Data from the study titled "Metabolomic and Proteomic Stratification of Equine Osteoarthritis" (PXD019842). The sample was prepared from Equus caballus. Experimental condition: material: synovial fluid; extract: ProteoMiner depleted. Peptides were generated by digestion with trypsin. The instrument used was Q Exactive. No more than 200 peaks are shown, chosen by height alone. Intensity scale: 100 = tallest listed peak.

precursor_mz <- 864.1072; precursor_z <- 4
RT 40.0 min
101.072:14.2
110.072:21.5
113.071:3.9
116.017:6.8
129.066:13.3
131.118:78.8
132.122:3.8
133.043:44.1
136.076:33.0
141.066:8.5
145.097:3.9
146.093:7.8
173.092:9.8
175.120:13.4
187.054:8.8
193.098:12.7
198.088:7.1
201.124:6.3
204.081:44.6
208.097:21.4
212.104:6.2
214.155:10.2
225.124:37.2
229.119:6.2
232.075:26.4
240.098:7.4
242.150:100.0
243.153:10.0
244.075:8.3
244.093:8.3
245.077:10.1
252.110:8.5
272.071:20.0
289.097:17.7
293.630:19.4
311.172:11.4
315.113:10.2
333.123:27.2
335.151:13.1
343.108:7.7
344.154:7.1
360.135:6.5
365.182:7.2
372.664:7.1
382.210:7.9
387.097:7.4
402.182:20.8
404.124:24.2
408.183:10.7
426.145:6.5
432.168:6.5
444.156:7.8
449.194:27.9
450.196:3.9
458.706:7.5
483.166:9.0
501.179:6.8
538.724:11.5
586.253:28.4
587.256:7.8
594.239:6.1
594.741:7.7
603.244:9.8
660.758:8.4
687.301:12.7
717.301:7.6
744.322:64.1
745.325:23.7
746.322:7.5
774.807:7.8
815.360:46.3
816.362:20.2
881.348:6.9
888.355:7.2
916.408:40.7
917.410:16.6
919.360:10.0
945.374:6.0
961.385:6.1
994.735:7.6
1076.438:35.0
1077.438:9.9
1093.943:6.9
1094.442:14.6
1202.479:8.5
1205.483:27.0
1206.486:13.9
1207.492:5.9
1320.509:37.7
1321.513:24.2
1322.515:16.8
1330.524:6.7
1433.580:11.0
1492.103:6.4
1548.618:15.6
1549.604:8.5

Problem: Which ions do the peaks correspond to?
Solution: 175.120 = y1 +R, 335.151 = y2 +C[+57.0215], 449.194 = y3 +N, 586.253 = y4 +H, 293.630 = y4²⁺, 687.301 = y5 +T, 344.154 = y5²⁺, 744.322 = y6 +G, 372.664 = y6²⁺, 815.360 = y7 +A, 408.183 = y7²⁺, 916.408 = y8 +T, 458.706 = y8²⁺, 1076.438 = y9 +C[+57.0215], 538.724 = y9²⁺, 1205.483 = y10 +E, 603.244 = y10²⁺, 1320.509 = y11 +D, 660.758 = y11²⁺, 717.301 = y12²⁺ +I, 1548.618 = y13 +D, 774.807 = y13²⁺, 1093.943 = y18²⁺, 1330.524 = y22²⁺, 242.150 = b2 +IQ, 402.182 = b3 +C[+57.0215], 432.168 = y3-NH3, 594.239 = y10-H2O²⁺, 225.124 = b2-NH3, 214.155 = a2, 129.066 = internal-AG, 145.097 = internal-AT-CO, 173.092 = internal-AT, 201.124 = internal-DI-CO, 204.081 = internal-C[+57.0215]A-CO, 229.119 = internal-DI, 232.075 = internal-C[+57.0215]A, 244.093 = internal-QD, 245.077 = internal-DE, 252.110 = internal-HN, 289.097 = internal-QC[+57.0215], 315.113 = internal-C[+57.0215]AT-H2O, 333.123 = internal-C[+57.0215]AT, 360.135 = internal-QC[+57.0215]A, 404.124 = internal-C[+57.0215]QD, 101.072 = imm(Q), 110.072 = imm(H), 133.043 = imm(C(cam)), 136.076 = imm(Y), 243.153 = b2 isotope, 450.196 = y3 isotope, 587.256 = y4 isotope, 594.741 = y10-H2O²⁺ isotope, 745.325 = y6 isotope, 746.322 = y6 2nd isotope, 816.362 = y7 isotope, 917.410 = y8 isotope, 1077.438 = y9 isotope, 1094.442 = y18²⁺ isotope, 1206.486 = y10 isotope, 1207.492 = y10 2nd isotope, 1321.513 = y11 isotope, 1322.515 = y11 2nd isotope

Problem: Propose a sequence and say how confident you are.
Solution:
  IQC[+57.0215]ATGYEQSEHNVC[+57.0215]QDIDEC[+57.0215]TAGTHNC[+57.0215]R: near certain, 99%

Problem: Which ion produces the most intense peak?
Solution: At m/z 242.150: b2, corresponding to the first 2 residues (IQ), charge 1+.

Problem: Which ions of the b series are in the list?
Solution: b2 and b3.

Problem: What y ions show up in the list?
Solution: y1, y2, y3, y4, y5, y6, y7, y8, y9, y10, y11, y12, y13, y18 and y22.

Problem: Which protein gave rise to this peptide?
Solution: EGF-containing fibulin-like extracellular matrix protein 1 (EFEMP1, F6PVG3), residues 278 to 306.